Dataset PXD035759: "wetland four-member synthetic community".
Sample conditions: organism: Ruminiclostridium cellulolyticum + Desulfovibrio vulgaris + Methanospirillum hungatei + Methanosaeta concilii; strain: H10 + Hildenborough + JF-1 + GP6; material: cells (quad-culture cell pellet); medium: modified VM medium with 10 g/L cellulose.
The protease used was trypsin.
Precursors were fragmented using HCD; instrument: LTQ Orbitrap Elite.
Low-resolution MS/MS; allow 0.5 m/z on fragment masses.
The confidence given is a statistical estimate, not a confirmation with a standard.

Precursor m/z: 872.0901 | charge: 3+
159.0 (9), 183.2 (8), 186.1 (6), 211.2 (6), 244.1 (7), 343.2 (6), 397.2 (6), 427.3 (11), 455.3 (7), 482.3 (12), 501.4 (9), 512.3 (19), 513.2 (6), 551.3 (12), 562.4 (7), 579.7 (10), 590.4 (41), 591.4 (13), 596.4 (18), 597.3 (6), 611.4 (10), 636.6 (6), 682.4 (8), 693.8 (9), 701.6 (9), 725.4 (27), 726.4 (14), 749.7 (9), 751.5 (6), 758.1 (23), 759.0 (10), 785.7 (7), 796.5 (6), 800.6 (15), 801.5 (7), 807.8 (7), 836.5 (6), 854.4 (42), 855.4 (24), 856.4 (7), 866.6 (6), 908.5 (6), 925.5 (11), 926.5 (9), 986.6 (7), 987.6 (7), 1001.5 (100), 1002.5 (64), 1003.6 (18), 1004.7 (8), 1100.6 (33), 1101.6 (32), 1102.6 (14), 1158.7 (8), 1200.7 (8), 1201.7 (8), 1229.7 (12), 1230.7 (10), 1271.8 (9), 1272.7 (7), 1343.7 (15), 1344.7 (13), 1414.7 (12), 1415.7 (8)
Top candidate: YKGQIPIWDVANEVFEENGSYR
Probability: 99%
Modifications: none; Chemical formula: C119H172N30O37; Theoretical neutral mass: 2613.2500 Da; Precursor error: -0.6 ppm; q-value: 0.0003; Protein: Beta-xylanase (xyn10A, Q0PRN5); Organism: Ruminiclostridium cellulolyticum; Precursor neutral mass: 2613.248 Da
Explained peaks:
m/z 1001.5: y8
m/z 1002.5: y8 13C
m/z 854.4: y7
m/z 590.4: b5
m/z 1100.6: y9
m/z 725.4: y6
m/z 855.4: y7 13C
m/z 758.1: b13^2
m/z 596.4: y5
m/z 1343.7: y11
m/z 800.6: b7
m/z 726.4: y6 13C
m/z 1344.7: y11 13C
m/z 591.4: b5 13C
m/z 1414.7: y12
m/z 482.3: y4
m/z 1229.7: y10
m/z 1230.7: y10 13C
m/z 1271.8: b11
m/z 693.8: b12^2
m/z 159.0: imm. W
m/z 501.4: y8^2
m/z 1415.7: y12 13C
m/z 1200.7: b10
m/z 1201.7: b10 13C
m/z 562.4: a5
m/z 807.8: b14^2
m/z 986.6: b8
m/z 801.5: b7 13C
m/z 1272.7: b11 13C
m/z 636.6: b11^2
m/z 836.5: y7-18
m/z 597.3: y5 13C